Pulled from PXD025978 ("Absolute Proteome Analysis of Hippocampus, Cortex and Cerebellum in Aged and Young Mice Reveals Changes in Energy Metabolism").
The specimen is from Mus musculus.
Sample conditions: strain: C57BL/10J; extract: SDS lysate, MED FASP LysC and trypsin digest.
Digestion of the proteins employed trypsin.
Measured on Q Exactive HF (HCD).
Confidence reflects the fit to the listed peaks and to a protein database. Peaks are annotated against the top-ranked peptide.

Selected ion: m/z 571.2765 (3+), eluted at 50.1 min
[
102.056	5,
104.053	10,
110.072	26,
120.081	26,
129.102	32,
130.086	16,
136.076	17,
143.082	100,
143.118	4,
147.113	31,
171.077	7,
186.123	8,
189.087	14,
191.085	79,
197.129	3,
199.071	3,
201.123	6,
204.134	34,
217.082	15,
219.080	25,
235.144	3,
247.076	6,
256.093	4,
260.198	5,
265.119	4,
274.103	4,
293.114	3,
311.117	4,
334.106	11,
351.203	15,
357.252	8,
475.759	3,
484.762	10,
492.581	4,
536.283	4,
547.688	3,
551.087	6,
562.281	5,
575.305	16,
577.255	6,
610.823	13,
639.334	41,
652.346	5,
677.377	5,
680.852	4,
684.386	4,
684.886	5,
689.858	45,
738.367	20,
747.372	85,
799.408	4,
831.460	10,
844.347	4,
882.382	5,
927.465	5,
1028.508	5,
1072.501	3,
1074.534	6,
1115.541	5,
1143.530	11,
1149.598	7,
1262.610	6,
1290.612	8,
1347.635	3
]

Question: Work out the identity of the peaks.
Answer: 147.11 is y1 +K, 204.13 is y2 +G, 351.20 is y3 +F, 536.28 is y6 +GGA, 1149.60 is y12, 575.31 is y12++, 610.82 is y13++ +A, 639.33 is y14++ +G, 689.86 is y15++ +T, 747.37 is y16++ +D, 219.08 is b2 +SM, 334.11 is b3 +D, 129.10 is y1-H2O, 130.09 is y1-NH3, 186.12 is y2-H2O, 680.85 is y15-H2O++, 738.37 is y16-H2O++, 191.09 is a2, 189.09 is internal DT-CO, 199.07 is internal DT-H2O, 201.12 is internal SI, 217.08 is internal DT, 247.08 is internal MD, 256.09 is internal DTG-H2O, 274.10 is internal DTG, 102.06 is imm. E, 104.05 is imm. M, 120.08 is imm. F

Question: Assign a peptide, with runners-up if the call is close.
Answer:
1. SMDTGAGSIREAGGAFGK, 99%